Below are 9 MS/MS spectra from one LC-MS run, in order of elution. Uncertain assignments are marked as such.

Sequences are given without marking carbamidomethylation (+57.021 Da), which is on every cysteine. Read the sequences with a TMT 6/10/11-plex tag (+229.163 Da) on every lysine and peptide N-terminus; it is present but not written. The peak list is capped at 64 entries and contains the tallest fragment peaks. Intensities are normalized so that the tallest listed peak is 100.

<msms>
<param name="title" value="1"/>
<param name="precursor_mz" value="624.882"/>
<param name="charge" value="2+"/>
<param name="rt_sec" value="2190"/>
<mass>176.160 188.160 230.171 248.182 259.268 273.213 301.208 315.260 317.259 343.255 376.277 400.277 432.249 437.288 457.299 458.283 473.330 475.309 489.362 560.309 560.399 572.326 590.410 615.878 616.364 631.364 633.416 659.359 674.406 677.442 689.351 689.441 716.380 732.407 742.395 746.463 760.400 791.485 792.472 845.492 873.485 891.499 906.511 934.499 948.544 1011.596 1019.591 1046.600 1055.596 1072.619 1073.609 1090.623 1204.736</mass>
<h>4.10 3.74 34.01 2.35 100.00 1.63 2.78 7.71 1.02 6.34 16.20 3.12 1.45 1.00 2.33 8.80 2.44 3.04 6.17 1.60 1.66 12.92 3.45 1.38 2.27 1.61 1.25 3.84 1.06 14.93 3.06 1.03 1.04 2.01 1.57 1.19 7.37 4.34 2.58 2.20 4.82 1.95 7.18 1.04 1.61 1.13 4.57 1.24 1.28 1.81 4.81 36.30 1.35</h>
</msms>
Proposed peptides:
#1 ASLDASVK: 60%
What each peak is: 230.17 cleaved tag | 273.21 a1 | 301.21 b1 | 376.28 y1 | 473.33 a3 | 615.88 precursor-H2O++ | 633.42 y4 | 845.49 a7 | 873.49 b7

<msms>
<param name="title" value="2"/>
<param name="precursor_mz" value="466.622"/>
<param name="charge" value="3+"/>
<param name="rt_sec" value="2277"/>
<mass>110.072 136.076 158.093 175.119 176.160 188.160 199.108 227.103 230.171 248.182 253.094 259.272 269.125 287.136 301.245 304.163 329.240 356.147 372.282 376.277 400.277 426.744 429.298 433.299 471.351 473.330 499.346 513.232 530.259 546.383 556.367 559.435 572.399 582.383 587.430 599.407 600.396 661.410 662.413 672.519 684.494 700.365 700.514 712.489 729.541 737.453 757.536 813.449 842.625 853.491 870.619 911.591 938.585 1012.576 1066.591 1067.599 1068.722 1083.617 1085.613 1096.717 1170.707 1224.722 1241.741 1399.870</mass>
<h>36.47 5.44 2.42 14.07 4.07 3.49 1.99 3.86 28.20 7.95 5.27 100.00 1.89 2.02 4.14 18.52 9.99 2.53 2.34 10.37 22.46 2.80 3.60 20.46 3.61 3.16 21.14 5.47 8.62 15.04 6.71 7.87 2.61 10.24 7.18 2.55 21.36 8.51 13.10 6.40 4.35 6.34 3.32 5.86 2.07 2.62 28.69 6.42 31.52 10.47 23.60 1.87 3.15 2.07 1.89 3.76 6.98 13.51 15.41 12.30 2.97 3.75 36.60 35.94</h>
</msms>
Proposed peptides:
#1 VAVTHDLGK: 99%
Formula: C57[13C]8H110N14[15N]2O17
Calculated monoisotopic mass: 1396.8444 Da
From protein: Putative ABC transporter substrate-binding lipoprotein YhfQ (yhfQ, C0SP94)
What each peak is: 110.07 immonium H | 230.17 cleaved tag | 301.25 a1 | 329.24 b1 | 372.28 a2 | 376.28 y1 | 400.28 b2 | 426.74 b6++ | 433.30 y2 | 471.35 a3 | 499.35 b3 | 546.38 y3 | 572.40 a4 | 582.38 b4-H2O | 600.40 b4 | 661.41 y4 | 737.45 b5

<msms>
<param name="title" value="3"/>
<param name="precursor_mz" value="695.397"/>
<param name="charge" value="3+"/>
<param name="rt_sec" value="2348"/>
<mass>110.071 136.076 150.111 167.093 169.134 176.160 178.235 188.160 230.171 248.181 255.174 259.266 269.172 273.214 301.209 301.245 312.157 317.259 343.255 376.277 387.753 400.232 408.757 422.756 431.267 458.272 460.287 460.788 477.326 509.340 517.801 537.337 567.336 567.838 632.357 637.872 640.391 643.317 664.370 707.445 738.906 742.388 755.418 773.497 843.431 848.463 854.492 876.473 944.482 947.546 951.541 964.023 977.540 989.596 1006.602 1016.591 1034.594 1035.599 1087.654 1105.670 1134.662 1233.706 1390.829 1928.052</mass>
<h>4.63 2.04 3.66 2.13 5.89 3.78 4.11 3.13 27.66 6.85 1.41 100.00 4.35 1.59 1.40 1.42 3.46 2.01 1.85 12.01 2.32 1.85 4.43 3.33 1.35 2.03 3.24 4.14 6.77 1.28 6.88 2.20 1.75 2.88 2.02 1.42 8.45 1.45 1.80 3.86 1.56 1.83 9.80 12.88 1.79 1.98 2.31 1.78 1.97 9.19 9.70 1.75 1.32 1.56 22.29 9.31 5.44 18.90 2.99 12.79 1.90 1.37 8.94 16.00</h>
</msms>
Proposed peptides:
#1 AKDSSSVPVDYTK: 99%
Formula: C84[13C]12H157N18[15N]3O29
Calculated monoisotopic mass: 2083.1770 Da
From protein: Rqc2 homolog RqcH (rqcH, O34693)
What each peak is: 136.08 immonium Y | 230.17 cleaved tag | 273.21 a1 | 301.21 b1 | 312.16 int PVD | 376.28 y1 | 477.33 y2 | 517.80 b6++ | 567.34 b7++ | 640.39 y3 | 755.42 y4 | 773.50 b3 | 854.49 y5 | 951.54 y6 | 1006.60 a6 | 1016.59 b6-H2O | 1034.59 b6

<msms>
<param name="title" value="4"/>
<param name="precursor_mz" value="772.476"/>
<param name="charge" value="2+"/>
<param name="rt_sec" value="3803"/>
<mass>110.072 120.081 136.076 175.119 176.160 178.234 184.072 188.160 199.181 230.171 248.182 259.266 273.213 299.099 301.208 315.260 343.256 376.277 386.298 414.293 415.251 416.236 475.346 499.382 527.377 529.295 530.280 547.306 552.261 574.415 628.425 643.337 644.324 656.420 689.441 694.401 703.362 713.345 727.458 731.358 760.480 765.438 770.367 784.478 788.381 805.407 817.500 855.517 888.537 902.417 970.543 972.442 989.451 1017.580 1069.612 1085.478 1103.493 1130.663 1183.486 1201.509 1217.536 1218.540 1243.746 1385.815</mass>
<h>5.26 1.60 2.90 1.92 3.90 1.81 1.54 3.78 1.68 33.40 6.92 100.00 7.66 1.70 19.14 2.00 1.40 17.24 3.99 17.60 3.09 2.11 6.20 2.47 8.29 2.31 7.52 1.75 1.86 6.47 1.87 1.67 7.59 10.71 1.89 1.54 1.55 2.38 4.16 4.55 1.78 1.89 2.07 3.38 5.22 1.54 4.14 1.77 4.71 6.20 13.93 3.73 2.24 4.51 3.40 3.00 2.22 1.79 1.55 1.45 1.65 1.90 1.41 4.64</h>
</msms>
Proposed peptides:
#1 ALIEAGADVVK: 99%
Formula: C64[13C]8H124N14[15N]2O20
Calculated monoisotopic mass: 1542.9387 Da
From protein: Inosine-5'-monophosphate dehydrogenase (guaB, P21879)
What each peak is: 230.17 cleaved tag | 273.21 a1 | 301.21 b1 | 376.28 y1 | 386.30 a2 | 414.29 b2 | 475.35 y2 | 499.38 a3 | 527.38 b3 | 574.42 y3 | 628.43 a4 | 656.42 b4 | 689.44 y4 | 727.46 b5 | 760.48 y5 | 784.48 b6 | 817.50 y6 | 855.52 b7 | 888.54 y7 | 970.54 b8 | 1017.58 y8 | 1069.61 b9 | 1130.66 y9 | 1243.75 y10

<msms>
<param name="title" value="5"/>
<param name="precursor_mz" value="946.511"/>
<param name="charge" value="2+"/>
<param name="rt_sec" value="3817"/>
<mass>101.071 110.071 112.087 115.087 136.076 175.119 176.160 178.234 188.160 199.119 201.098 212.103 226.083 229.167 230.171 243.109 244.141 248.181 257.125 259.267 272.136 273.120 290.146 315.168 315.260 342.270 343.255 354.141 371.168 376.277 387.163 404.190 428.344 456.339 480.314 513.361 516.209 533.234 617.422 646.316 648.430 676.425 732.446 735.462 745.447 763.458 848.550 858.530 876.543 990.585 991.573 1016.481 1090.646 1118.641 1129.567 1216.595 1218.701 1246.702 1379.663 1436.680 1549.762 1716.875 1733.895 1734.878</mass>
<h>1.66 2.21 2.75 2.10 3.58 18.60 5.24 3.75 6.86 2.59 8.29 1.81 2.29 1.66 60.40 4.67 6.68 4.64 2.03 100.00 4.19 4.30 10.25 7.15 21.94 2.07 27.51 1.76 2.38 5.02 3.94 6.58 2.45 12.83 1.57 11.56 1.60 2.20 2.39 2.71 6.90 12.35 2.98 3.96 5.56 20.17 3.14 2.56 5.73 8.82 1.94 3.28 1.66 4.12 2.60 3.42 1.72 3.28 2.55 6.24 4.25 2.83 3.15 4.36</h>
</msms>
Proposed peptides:
#1 LLGYSINQQIENDR: 99%
Formula: C79[13C]4H135N22[15N]O27
Calculated monoisotopic mass: 1891.0002 Da
From protein: Global transcriptional regulator CodY (codY, P39779)
What each peak is: 101.07 immonium Q | 112.09 immonium R-NH3 | 136.08 immonium Y | 175.12 y1 | 230.17 cleaved tag | 243.11 int NQ | 257.13 int QQ | 272.14 y2-H2O | 273.12 y2-NH3 | 290.15 y2 | 315.17 int SIN | 315.26 a1 | 343.26 b1 | 371.17 int NQQ | 387.16 y3-NH3 | 404.19 y3 | 428.34 a2 | 456.34 b2 | 513.36 b3 | 516.21 y4-NH3 | 533.23 y4 | 646.32 y5 | 648.43 a4 | 676.43 b4 | 735.46 a5 | 745.45 b5-H2O | 763.46 b5 | 848.55 a6 | 858.53 b6-H2O | 876.54 b6 | 990.59 b7 | 1016.48 y8 | 1090.65 a8 | 1118.64 b8 | 1129.57 y9 | 1216.60 y10 | 1218.70 a9 | 1246.70 b9 | 1379.66 y11 | 1436.68 y12 | 1549.76 y13

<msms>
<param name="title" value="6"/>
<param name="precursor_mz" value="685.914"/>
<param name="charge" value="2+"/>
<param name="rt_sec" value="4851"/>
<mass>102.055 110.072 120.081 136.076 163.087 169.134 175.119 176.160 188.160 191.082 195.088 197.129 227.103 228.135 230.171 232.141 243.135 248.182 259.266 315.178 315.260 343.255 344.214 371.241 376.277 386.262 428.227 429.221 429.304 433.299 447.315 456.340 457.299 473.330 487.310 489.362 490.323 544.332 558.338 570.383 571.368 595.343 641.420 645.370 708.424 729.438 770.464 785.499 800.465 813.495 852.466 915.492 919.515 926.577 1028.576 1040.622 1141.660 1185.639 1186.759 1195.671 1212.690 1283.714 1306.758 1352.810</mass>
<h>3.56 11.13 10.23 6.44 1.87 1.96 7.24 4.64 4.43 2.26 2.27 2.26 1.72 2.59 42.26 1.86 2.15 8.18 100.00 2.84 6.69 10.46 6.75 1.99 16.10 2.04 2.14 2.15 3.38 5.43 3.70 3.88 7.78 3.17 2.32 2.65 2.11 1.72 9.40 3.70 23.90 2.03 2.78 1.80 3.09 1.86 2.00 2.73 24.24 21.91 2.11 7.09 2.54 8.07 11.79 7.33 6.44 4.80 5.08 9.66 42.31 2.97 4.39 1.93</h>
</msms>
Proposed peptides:
#1 LLDIELNVGR: 99%
Formula: C58[13C]4H108N15[15N]O18
Calculated monoisotopic mass: 1369.8132 Da
From protein: DNA ligase (ligA, O31498)
What each peak is: 102.06 immonium E | 175.12 y1 | 230.17 cleaved tag | 232.14 y2 | 315.26 a1 | 343.26 b1 | 428.23 y4-NH3 | 456.34 b2 | 558.34 y5 | 571.37 b3 | 785.50 a5 | 800.47 y7 | 813.50 b5 | 915.49 y8 | 926.58 b6 | 1028.58 y9 | 1040.62 b7

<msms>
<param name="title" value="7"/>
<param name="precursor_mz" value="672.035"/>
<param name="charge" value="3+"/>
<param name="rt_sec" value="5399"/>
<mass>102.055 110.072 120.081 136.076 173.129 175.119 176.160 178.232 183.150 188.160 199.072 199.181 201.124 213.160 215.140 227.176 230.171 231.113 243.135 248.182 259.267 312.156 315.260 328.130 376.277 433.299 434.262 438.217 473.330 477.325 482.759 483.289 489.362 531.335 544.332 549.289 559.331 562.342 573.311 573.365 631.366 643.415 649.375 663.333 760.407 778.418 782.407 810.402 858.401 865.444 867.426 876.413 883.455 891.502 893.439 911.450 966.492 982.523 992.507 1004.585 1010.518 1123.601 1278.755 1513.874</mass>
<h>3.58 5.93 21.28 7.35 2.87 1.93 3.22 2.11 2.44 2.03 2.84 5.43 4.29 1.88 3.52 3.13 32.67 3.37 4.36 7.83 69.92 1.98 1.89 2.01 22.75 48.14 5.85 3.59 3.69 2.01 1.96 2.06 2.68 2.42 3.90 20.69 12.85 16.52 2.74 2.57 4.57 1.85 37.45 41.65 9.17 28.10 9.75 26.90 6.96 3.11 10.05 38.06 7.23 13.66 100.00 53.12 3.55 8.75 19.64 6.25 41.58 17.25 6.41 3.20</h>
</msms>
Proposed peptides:
#1 GFDNFTVLLESEGK: 99%
Formula: C86[13C]8H146N18[15N]2O28
Calculated monoisotopic mass: 2013.0825 Da
From protein: RNA-binding protein Hfq (hfq, O31796)
What each peak is: 102.06 immonium E | 120.08 immonium F | 173.13 int TV-CO | 199.18 int LL-CO | 201.12 int TV | 213.16 int VL | 215.14 int LE-CO | 227.18 int LL | 230.17 cleaved tag | 243.14 int LE | 376.28 y1 | 433.30 y2 | 434.26 b2 | 544.33 y3-H2O | 549.29 b3 | 562.34 y3 | 631.37 y4-H2O | 649.38 y4 | 663.33 b4 | 760.41 y5-H2O | 778.42 y5 | 782.41 y12-NH3++ | 810.40 b5 | 883.46 a6 | 891.50 y6 | 893.44 b6-H2O | 911.45 b6 | 982.52 a7 | 992.51 b7-H2O | 1004.59 y7 | 1010.52 b7 | 1123.60 b8

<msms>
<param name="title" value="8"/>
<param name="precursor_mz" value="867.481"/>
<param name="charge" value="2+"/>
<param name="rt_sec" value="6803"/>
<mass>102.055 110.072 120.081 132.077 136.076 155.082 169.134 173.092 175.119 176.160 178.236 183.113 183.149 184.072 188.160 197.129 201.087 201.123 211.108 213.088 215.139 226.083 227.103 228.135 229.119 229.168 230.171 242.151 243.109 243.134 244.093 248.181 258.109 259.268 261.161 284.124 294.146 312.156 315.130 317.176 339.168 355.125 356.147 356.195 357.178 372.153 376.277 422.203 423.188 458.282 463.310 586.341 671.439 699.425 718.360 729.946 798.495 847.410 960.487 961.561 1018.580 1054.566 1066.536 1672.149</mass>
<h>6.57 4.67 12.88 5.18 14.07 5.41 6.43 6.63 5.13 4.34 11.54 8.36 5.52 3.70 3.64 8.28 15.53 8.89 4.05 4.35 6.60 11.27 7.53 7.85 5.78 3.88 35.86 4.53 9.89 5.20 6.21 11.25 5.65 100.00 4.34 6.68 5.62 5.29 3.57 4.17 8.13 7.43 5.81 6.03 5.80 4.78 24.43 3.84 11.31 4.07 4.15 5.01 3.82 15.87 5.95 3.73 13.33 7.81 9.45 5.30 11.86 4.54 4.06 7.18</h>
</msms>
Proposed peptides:
#1 IDQLVYGLENIID: 90%
Formula: C76[13C]4H129N16[15N]O25
Calculated monoisotopic mass: 1732.9450 Da
From protein: 4-hydroxy-tetrahydrodipicolinate reductase (dapB, P42976)
What each peak is: 102.06 immonium E | 136.08 immonium Y | 229.12 y2-H2O | 230.17 cleaved tag | 458.28 b2 | 586.34 b3 | 699.43 b4 | 798.50 b5 | 961.56 b6 | 1018.58 b7

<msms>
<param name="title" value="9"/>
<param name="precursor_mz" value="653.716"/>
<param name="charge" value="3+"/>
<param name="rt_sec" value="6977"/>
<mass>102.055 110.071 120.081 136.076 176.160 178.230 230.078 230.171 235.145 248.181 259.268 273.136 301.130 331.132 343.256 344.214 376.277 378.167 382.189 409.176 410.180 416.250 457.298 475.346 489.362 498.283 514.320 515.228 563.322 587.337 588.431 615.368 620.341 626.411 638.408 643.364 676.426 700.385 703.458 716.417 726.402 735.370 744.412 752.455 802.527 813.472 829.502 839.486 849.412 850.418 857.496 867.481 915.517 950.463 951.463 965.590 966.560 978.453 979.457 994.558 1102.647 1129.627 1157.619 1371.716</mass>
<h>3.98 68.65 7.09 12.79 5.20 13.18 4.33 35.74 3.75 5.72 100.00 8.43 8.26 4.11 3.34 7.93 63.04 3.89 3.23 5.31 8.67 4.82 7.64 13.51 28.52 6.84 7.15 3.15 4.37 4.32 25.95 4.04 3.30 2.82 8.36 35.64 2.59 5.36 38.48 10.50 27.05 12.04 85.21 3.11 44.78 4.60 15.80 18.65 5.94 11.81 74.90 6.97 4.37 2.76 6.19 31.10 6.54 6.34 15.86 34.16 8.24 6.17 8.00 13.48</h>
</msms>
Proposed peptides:
#1 NLGETIHYVDVLK: 99%
Formula: C84[13C]8H149N19[15N]2O25
Calculated monoisotopic mass: 1958.1243 Da
From protein: Spore protein YkvP (ykvP, O31681)
What each peak is: 102.06 immonium E | 110.07 immonium H | 136.08 immonium Y | 230.17 cleaved tag | 273.14 int HY-CO | 301.13 int HY | 344.21 b1 | 376.28 y1 | 378.17 int YVD | 457.30 b2 | 489.36 y2 | 514.32 b3 | 515.23 int HYVD | 588.43 y3 | 615.37 a4 | 620.34 b9-NH3++ | 643.36 b4 | 703.46 y4 | 716.42 a5 | 726.40 b5-H2O | 744.41 b5 | 802.53 y5 | 829.50 a6 | 839.49 b6-H2O | 857.50 b6 | 965.59 y6 | 966.56 a7 | 994.56 b7 | 1102.65 y7 | 1129.63 a8 | 1157.62 b8 | 1371.72 b10

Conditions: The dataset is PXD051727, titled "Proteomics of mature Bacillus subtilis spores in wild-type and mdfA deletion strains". The sample material stems from Bacillus subtilis PY79. Sample details: strain: PY79; material: mature spores; extract: high pH reversed-phase peptide fraction; fraction: 4. Protease used: trypsin. Note that the instrument was Orbitrap Fusion.